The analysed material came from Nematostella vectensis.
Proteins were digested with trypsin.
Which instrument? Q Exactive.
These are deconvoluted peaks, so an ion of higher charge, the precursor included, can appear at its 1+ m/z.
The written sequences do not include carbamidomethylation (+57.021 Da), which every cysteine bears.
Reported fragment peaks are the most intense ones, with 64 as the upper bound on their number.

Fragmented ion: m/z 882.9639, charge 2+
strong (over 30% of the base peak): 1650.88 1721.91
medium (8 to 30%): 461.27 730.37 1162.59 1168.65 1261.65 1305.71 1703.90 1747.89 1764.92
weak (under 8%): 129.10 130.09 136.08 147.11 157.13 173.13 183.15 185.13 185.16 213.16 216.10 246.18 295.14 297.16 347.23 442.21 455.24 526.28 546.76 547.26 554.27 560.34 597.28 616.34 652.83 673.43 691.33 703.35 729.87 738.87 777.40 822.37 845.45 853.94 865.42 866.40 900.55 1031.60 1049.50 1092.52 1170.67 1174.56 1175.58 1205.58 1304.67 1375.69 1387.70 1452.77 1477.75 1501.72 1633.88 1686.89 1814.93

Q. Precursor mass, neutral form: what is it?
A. 1763.913 Da, obtained as 2 × (m/z − 1.00728).

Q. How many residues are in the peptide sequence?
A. Its length is 15 residues.

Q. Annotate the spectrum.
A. y14 = 1650.88 | precursor = 1764.92 | y11 = 1305.71 | y10 = 1168.65 | y4 = 461.27 | y9 = 1031.60 | b13-H2O = 1501.72 | b10 = 1205.58 | y12 = 1452.77 | y1 = 147.11 | y1-H2O = 129.10 | y2 = 246.18 | y3 = 347.23 | y5 = 560.34 | y14-NH3 = 1633.88 | b9^2 = 546.76 | b11^2 = 652.83 | y8 = 900.55 | y1-NH3 = 130.09 | y6 = 673.43 | b3-H2O = 295.14 | b5 = 597.28 | b11 = 1304.67 | b9 = 1092.52 | b4-H2O = 442.21

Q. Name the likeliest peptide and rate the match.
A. [Carbamyl]-APTFHHMQVLVNTVK (90%)

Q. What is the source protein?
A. Vitellogenin (NEMVEDRAFT_v1g205229, A7S177), residues 642 to 656.

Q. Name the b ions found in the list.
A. b5, b9, b10 and b11.

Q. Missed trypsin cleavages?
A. No, none.

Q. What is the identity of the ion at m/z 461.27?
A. The peak at m/z 461.27 belongs to y4, i.e. the last 4 residues (NTVK), charge 1+.